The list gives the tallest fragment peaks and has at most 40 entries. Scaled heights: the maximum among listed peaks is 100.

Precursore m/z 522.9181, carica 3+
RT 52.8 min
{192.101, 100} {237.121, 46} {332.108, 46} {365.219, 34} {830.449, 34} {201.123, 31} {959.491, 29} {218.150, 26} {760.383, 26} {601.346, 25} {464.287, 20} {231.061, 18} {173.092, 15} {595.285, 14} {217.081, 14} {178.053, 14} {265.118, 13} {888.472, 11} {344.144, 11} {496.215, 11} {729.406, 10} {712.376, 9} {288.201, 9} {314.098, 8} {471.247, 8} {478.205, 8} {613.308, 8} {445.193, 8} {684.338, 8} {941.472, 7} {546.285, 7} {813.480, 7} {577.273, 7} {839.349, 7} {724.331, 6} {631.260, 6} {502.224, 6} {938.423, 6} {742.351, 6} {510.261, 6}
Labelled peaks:
- y2-NH3, 201.12
- internal TD, 217.08
- y2, 218.15
- internal DD, 231.06
- a2, 237.12
- b2, 265.12
- internal TDD-H2O, 314.10
- internal TDD, 332.11
- internal DDL, 344.14
- y3, 365.22
- internal TDDL, 445.19
- y4, 464.29
- y8-H2O^2+, 471.25
- internal ETQH, 496.22
- y5, 601.35
- y6-NH3, 712.38
- y6, 729.41
- y7, 830.45
- y8-H2O, 941.47
- y8, 959.49
Plausible peptides:
  YTDDLETQHVFAK, high
PTMs: none
Precursor error: -2.4 ppm
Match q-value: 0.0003
Source protein: Fibrinogen beta chain (LOC106590856, A0A1S3QC25)
Protein's organism: Salmo salar

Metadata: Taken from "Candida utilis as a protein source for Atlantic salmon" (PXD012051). Organism: Salmo salar. Plasma diluted to 40 µg protein, in-solution trypsin digestion, ZipTip C18 cleanup; nanoLC on 50 cm Acclaim PepMap C18 coupled to Q Exactive, DDA top-10 HCD, label-free MS1 quantification with MaxQuant. Recorded for this sample: material: blood plasma. Proteins were subjected to digestion with trypsin. Instrument: Q Exactive.